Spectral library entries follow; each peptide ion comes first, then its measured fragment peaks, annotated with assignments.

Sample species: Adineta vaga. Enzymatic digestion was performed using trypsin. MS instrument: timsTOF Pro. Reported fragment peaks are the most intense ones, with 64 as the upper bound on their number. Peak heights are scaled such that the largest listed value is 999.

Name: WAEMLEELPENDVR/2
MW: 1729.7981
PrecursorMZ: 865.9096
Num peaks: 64
230.13 14 a2
258.12 52 b2
274.19 45 y2
296.14 15
370.14 21
372.18 27 int(LEE)
374.18 21 int(EML)
387.17 184 b3
442.21 27
445.21 30 int(AEML)
455.23 17
473.19 20
485.21 20
485.26 21 int(LEEL)
490.21 29 a4
500.25 43
502.23 23
503.22 43 int(EMLE)
503.26 22 y4
518.21 121 b4
555.29 17
574.25 18
586.27 32
603.30 81 a5
614.25 25
629.29 35
631.29 129 b5
632.26 16
633.26 17
634.27 16
647.25 18
703.30 38
712.33 38 y6-NH3
715.31 17
729.35 999 y6
732.34 47
742.33 19 b6-H2O
743.31 15
745.35 29
760.33 110 b6
790.39 14
816.38 40
817.39 46
842.44 238 y7
856.90 31 prec-H2O 2+
857.39 171 prec-NH3 2+
861.38 23 a7
871.42 27
872.35 14
873.41 17
874.42 24
889.38 141 b7
892.38 44
957.43 14
971.47 221 y8
974.47 44 a8
985.44 15
1002.46 109 b8
1050.00 14
1082.51 15 y9-H2O
1100.52 223 y9
1213.61 128 y10
1344.65 41 y11
1474.68 16
Certainty: secure

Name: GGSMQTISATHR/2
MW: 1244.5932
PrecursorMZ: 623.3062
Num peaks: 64
202.08 26 b3
239.12 26 int(TH)
257.13 79
260.11 36 int(MQ)
287.12 21
305.13 28 a4
312.18 48 y2
313.12 24
315.11 47 b4-H2O
330.14 19
333.12 52 b4
347.14 24 int(SMQ)
350.15 34
361.15 21 int(MQT)
368.16 21
385.19 19
386.17 19
396.15 25
413.23 101 y3
414.16 19
416.16 21
426.15 21
439.73 24
443.17 35 b5-H2O
444.16 21 b5-NH3
448.24 65 y8-H2O 2+
448.74 88 y8-NH3 2+
457.25 34 y8 2+
461.18 45 b5
484.26 152 y4
505.25 29
511.25 25
522.77 46 y9 2+
526.21 26
527.19 27
544.22 73 b6-H2O
545.21 41
553.29 26 y5-H2O
554.27 49 y5-NH3
557.78 27 y10-NH3 2+
562.23 57 b6
566.29 36 y10 2+
571.30 824 y5
571.33 51
605.30 19
605.79 32
614.30 77 prec-H2O 2+
630.30 23
657.31 48 b7-H2O
658.30 25
667.36 27 y6-NH3
675.32 21 b7
684.38 534 y6
741.40 33
767.42 59 y7-H2O
768.41 58 y7-NH3
785.43 999 y7
785.46 55
878.45 25
895.47 66 y8-H2O
896.46 159 y8-NH3
913.49 454 y8
1027.50 20 y9-NH3
1044.53 47 y9
Certainty: secure

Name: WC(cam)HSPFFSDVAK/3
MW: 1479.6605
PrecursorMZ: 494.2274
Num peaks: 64
217.13 141
218.15 117 y2
224.12 99
249.12 96
268.59 175
278.23 91
281.81 110
298.10 234
303.21 117
315.12 116
316.13 141
331.18 89
332.12 278 int(FSD-H2O)
338.67 117
339.12 108
348.17 117
350.14 206 int(FSD)
385.66 252
389.71 179
394.17 192
418.74 101
439.16 165
440.15 134
441.80 446
445.16 189
446.18 127
451.14 142
451.20 105
467.15 142
482.71 115
484.18 169 b3
506.16 97
510.18 216
519.28 534 y5
519.35 185
523.28 87
526.19 232
554.18 116
556.20 106
567.78 109 y10 2+
571.21 295 b4
579.83 101
594.26 88 int(PFFSD)
610.96 127
615.60 119
638.79 89 y11-H2O 2+
640.32 163
647.80 105 y11 2+
664.35 97
666.35 999 y6
667.24 161
667.34 132
667.36 154
682.30 112
706.37 90
748.32 117
776.41 128
787.34 102
813.41 164 y7
815.42 126
875.44 90
910.47 154 y8
910.48 98
947.37 88
Certainty: secure